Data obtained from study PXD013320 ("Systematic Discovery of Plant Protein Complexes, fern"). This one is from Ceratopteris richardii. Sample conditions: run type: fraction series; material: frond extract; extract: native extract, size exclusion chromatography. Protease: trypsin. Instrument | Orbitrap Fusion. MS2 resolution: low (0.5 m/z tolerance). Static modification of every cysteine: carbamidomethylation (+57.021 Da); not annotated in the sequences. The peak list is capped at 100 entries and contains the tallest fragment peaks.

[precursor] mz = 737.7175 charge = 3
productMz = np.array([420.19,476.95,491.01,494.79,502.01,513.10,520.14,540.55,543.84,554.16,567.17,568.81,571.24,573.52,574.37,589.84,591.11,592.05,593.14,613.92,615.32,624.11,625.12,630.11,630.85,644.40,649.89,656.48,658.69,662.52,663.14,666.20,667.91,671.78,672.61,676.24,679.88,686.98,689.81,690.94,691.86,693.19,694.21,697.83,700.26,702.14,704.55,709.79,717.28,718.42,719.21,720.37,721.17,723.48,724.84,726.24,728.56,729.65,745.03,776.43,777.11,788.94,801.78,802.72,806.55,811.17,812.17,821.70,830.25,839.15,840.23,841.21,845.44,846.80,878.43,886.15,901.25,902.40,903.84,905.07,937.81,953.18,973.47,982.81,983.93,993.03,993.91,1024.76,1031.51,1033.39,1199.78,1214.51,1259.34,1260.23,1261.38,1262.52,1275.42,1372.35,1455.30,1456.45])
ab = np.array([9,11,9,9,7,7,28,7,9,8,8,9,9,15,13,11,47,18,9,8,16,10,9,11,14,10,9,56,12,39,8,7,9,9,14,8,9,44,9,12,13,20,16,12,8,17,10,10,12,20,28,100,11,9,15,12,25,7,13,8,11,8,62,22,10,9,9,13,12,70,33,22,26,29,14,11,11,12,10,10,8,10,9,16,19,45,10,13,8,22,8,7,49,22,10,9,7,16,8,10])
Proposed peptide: LLPFVM[+15.9949]LADDQITFANSATK
Match confidence: 0.99
Modified residues: oxidation on M6 | Molecular formula: C100H159N23O31S | Monoisotopic mass: 2210.1293 Da | Precursor mass error: +0.6 ppm | Intensity explained: 30% | Backbone bonds with an ion: 9 of 19 | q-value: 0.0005 | Precursor neutral mass: 2210.131 Da
Matched peaks:
520.14  y5
591.11  y6
839.15  y8
420.19  y8^2
540.55  y10^2
993.03  y18^2
717.28  b6
830.25  b7
901.25  b8
1259.34  b11
630.11  b11^2
686.98  b12^2
502.01  y5-H2O
801.78  b14-H2O^2
592.05  y6+i
840.23  y8+i
1260.23  b11+i